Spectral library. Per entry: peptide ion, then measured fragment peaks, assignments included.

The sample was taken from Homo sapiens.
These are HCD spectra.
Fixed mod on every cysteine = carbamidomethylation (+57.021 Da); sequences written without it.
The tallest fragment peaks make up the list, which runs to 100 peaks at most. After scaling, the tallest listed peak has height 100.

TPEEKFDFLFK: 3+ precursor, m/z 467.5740
120.072 3
120.081 92 immonium F
122.081 3
129.102 82 y_1-H2O
130.086 34 y_1-NH3
136.076 21
147.113 55 y_1
153.102 5
157.133 11
171.112 21 a_2
173.128 3
175.119 3
181.096 4 b_2-H2O
185.128 3
199.107 43 b_2
199.181 3
201.123 4
216.134 3
222.123 3
227.102 24 internal PE
233.165 11 internal FL-CO
235.106 5 internal FD-CO
240.134 13
253.141 3
259.093 3 internal EE
260.196 5
261.159 10 internal FL
263.103 10 internal FD
276.171 9 y_2-H2O
294.181 60 y_2
302.160 14
316.158 4
319.173 4
351.169 3
356.145 18 internal PEE
364.134 3
364.939 30
369.179 3
373.670 13
376.187 5 internal DFL
391.239 3
399.257 3
403.011 3
407.264 17 y_3
407.703 3
408.712 3 y_6²⁺
410.171 9 internal FDF
422.929 23
427.890 5
428.553 10
433.210 12
433.891 100 y_10³⁺
447.206 8
461.244 3
472.763 3 y_7²⁺
478.267 12
481.240 4
484.238 10 internal PEEK
489.746 17
490.251 18
520.243 3 internal EKFD
523.257 5 internal FDFL
528.281 13 y_8-H2O²⁺
534.256 3 internal EEKF
537.282 3 y_8²⁺
554.336 24 y_4
563.784 3
575.776 4
586.295 3
592.801 50 y_9-H2O²⁺
601.808 14 y_9²⁺
607.288 4
609.317 3
610.337 5
613.299 3
618.279 3
631.294 14
632.324 8
641.327 20 y_10-H2O²⁺
649.319 9
650.334 45 y_10²⁺
651.828 3
669.358 27 y_5
720.364 8
731.951 3
746.336 14 internal PEEKFD
747.428 5
762.382 4
778.337 4
816.428 29 y_6
891.425 4
893.406 11
894.398 3
910.443 3
944.523 11 y_7
945.527 14
1006.503 15
1055.568 3
1073.560 16 y_8
1107.539 5 b_9
Probability correct: 99%

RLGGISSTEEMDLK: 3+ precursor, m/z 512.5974
101.071 11
102.055 20 immonium E
104.053 9 immonium M
110.071 19
112.087 7 immonium R-NH3
115.087 6
120.081 31
129.066 6
129.102 100 y_1-H2O
130.065 5
130.086 21 y_1-NH3
136.076 14
141.102 11
143.118 15
147.113 44 y_1
155.081 4
156.077 4
157.061 4
157.133 5
161.092 4
169.097 9
169.134 6
171.077 7
171.113 8
173.129 5
175.119 20
181.061 4
183.113 4
183.149 5
185.092 6
186.123 9
187.144 8
189.087 5
197.128 6
197.164 5
199.072 4
199.181 5
201.124 7
203.103 6
210.025 4
211.144 4
212.102 7
213.087 10
214.118 5
215.139 4
217.082 15
231.097 6
235.166 6
240.134 4 internal GIS-H2O
241.081 4
242.186 11 y_2-H2O
255.148 4
258.145 8 internal GIS
260.197 46 y_2
272.175 9
276.155 7
284.171 4
292.680 9 b_6²⁺
341.182 4
358.106 5
360.682 4
363.181 7
375.223 9 y_3
384.235 47 b_4
391.682 10
399.235 49
440.245 9
444.725 4
456.258 10
458.705 7
469.324 25 a_5
484.325 23
497.320 37 b_5
506.264 11 y_4
523.169 4
526.297 4
537.302 5
556.357 6 a_6
566.342 11 b_6-H2O
584.351 17 b_6
617.298 4 y_5-H2O
626.290 4
635.303 18 y_5
643.383 5
650.387 7
653.370 12 b_7-H2O
656.360 7
671.392 8
711.407 5
720.357 12
725.360 9
746.332 4 y_6-H2O
754.413 6 b_8-H2O
764.351 15 y_6
766.344 4
782.359 10
785.490 7
865.400 8 y_7
888.440 7
952.419 4 y_8
Probability correct: 99%

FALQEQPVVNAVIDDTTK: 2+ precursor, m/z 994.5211
101.071 16 immonium Q
110.072 7
120.081 18 immonium F
129.102 12 y_1-H2O
130.087 5 y_1-NH3
131.118 9
136.076 6
147.113 7 y_1
157.133 7
169.133 7
175.119 17
185.128 16
191.118 13 a_2
197.128 8
201.087 7
219.113 46 b_2
225.123 6
240.098 8
241.082 9
242.150 41
248.162 6 y_2
256.165 8
258.108 22
275.135 4
285.156 8 internal VNA
287.175 6
296.196 8 internal PVV
313.187 13 internal ALQ
314.169 8
332.196 17 b_3
347.171 6
349.217 12
368.156 8 internal QEQ-H2O
369.140 12
371.192 15 internal LQE
384.222 4 internal VVNA
385.206 11
386.166 12 internal QEQ
388.153 5
410.306 9
415.232 5
442.232 17 internal ALQE
450.231 15
453.277 5
458.198 6
459.190 5
460.246 12
460.309 6
464.238 13 y_4
476.213 6
481.277 12 internal PVVNA
484.277 5
499.249 4 internal LQEQ
516.210 4
527.319 4
544.279 6
555.316 15
571.286 5 b_5-H2O
577.370 6
579.264 21 y_5
580.346 14 internal PVVNAV
589.297 13 b_5
592.310 6
606.323 5
627.374 6
636.348 6 y_12²⁺
691.379 5 y_13-H2O²⁺
692.347 31 y_6
693.326 6
700.341 5 b_6-NH3
717.359 6 b_6
775.394 59
791.418 13 y_7
808.455 6
820.427 5
830.466 7
862.449 16 y_8
890.422 5
901.521 6
923.482 6
976.496 32 y_9
985.999 9 precursor-NH3²⁺
1075.563 19 y_10
1116.574 6
1157.579 51
1174.634 8 y_11
1253.659 7 y_12-H2O
1254.656 7 y_12-NH3
1271.685 100 y_12
1320.646 24
1345.768 5
1369.751 7
1381.743 5 y_13-H2O
1382.721 18 y_13-NH3
1399.750 7 y_13
1433.724 5
1490.752 14
1493.730 5
1511.765 4 y_14-NH3
1528.792 12 y_14
Probability correct: 99%

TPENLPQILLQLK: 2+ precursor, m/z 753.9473
115.086 1
129.102 4 y_1-H2O
130.086 4 y_1-NH3
147.113 8 y_1
153.102 2
171.113 15 a_2
181.097 2 b_2-H2O
199.108 19 b_2
200.139 2 internal NL-CO
214.154 1 internal QI-CO
226.083 2 internal EN-H2O
226.118 8 internal PQ
227.102 9 internal PE
227.174 1 internal IL
228.133 2 internal NL
242.150 4 internal QI
242.186 1 y_2-H2O
244.093 7 internal EN
260.197 10 y_2
266.111 1
310.139 6 b_3-H2O
311.170 2
328.150 10 b_3
339.202 10 internal LPQ
341.145 17 internal PEN
355.233 3 internal QIL
357.176 2 internal ENL
370.245 4 y_3-H2O
371.227 5 y_3-NH3
388.255 9 y_3
390.698 1
397.171 4
407.155 1
409.208 1
414.197 3 a_4
424.183 3 b_4-H2O
424.293 2
425.166 8 b_4-NH3
426.234 7
437.203 2
442.193 28 b_4
447.240 2
452.286 9 internal LPQI
453.297 1
454.229 11 internal PENL
468.315 2 internal QILL
476.813 8 y_8²⁺
483.254 2
501.339 12 y_4
503.782 2
509.270 1
510.255 4
520.240 6
527.282 18 a_5
532.322 2
537.266 8 b_5-H2O
537.375 2
538.253 6 b_5-NH3
555.277 25 b_5
563.318 1
565.371 8 internal PQILL
582.397 2
614.423 11 y_5
676.404 2
680.455 1
693.428 10 internal PQILLQ
694.910 2 y_12-NH3²⁺
695.399 2
703.422 8 y_12²⁺
727.506 7 y_6
736.429 1
744.940 2 precursor-H2O²⁺
745.439 5 precursor-NH3²⁺
778.518 1
780.386 4 b_7
806.513 7
810.407 1
838.542 1 y_7-NH3
855.567 3 y_7
876.449 2 b_8-NH3
877.478 1
893.470 5 b_8
905.500 1
917.583 1
935.598 2 y_8-NH3
952.618 100 y_8
988.540 1 b_9-H2O
989.528 2 b_9-NH3
1006.555 4 b_9
1065.702 10 y_9
1119.648 2 b_10
1120.635 1
1162.705 1
1179.745 12 y_10
1181.734 1
1247.690 1 b_11
1290.768 2 y_11-H2O
1308.788 9 y_11
1319.759 2
Probability correct: 99%

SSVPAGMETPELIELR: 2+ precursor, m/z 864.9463
101.071 2
102.056 3 immonium E
110.071 3
115.087 2
120.081 7
129.102 2
130.086 3
133.043 3
136.076 10
141.103 9 internal PA-CO
147.113 3
159.092 2
169.097 12 internal PA
175.071 5 b_2
175.119 13 y_1
183.113 2
185.128 2
185.165 2
186.089 2
187.108 2 internal SV
187.145 2
197.128 3 internal VP
199.178 2 internal LI-CO
201.123 3
213.087 3
215.140 2
217.081 2
226.119 20 internal PAG
227.176 2 internal LI
229.118 3
244.129 2
256.129 17 b_3-H2O
268.165 3 internal VPA
281.160 3
284.196 2
288.202 7 y_2
313.150 2
329.164 6
339.202 3
355.161 2
357.159 7 internal PAGM
417.247 8 y_3
486.201 10 internal PAGME
506.257 8
530.325 6 y_4
555.793 2
569.242 7
575.798 14
587.253 10 internal PAGMET
643.411 2 y_5
665.337 5
710.369 2
719.377 12 y_13-H2O²⁺
719.868 6 y_13-NH3²⁺
728.379 100 y_13²⁺
728.752 2
767.379 2
772.416 3
772.912 8
773.399 5
773.717 3
774.057 3
777.909 7 y_14²⁺
784.396 2
795.948 2
796.416 13
810.315 2
837.328 2
846.333 7
846.820 6
854.831 6
855.329 9
855.841 7
862.399 2
869.509 41 y_7
959.494 2
970.560 23 y_8
993.491 3
1011.510 8
1023.448 2
1068.025 2
1081.548 2
1091.518 2
1099.608 22 y_9
1110.556 2
1111.567 4
1143.583 2
1150.587 12
1159.570 3
1160.070 7
1160.555 7
1205.615 3
1230.618 9 y_10
1231.644 3
1287.661 21 y_11
1288.641 3
1358.699 9 y_12
1359.678 5
1455.755 18 y_13
1456.735 9
Probability correct: 99%